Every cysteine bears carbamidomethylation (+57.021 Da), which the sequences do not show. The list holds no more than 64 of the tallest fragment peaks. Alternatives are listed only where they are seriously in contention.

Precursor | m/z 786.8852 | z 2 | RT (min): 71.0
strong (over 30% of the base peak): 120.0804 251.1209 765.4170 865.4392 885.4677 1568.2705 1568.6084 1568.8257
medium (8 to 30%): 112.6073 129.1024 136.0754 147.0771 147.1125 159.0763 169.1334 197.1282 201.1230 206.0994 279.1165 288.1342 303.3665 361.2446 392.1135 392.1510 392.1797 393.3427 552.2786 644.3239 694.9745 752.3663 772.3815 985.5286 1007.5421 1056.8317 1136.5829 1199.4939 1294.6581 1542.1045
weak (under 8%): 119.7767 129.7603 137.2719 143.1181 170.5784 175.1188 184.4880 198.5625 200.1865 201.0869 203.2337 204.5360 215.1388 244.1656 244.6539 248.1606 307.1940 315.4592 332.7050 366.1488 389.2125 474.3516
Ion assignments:
- 120.0804: imm F
- 129.1024: y1-H2O
- 147.1125: y1
- 248.1606: y2
- 251.1209: a2
- 279.1165: b2
- 361.2446: y3
- 366.1488: b3
- 765.4170: y7
- 1007.5421: y9
- 1136.5829: y10
- 1294.6581: y12
Proposed peptides:
* MFSAEEISSMVLTK (confidence 99%)
Mods: none
Molecular formula: C68H113N15O23S2
Calculated mass: 1571.7575 Da
Share of listed intensity explained: 30%
Cleavages seen: 8 of 13
Measured neutral mass: 1571.756 Da
Order taken from the database: M1-F2, E6-I7, S8-V11
Further peaks fit a co-eluting peptide: KGTLEDQIVQANPVLEAYGNAK, charge 3, m/z 786.74; its peaks: y4 389.2125, y5 552.2786, b6 644.3239, b7 772.3815, y8 865.4392, b8 885.4677

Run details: Sample species: Schistosoma mansoni. Sample conditions: material: esophageal fragment of adult worm; time: adult, 45 days after mouse infection. Protease for the digest: trypsin. MS/MS acquired on Q Exactive HF.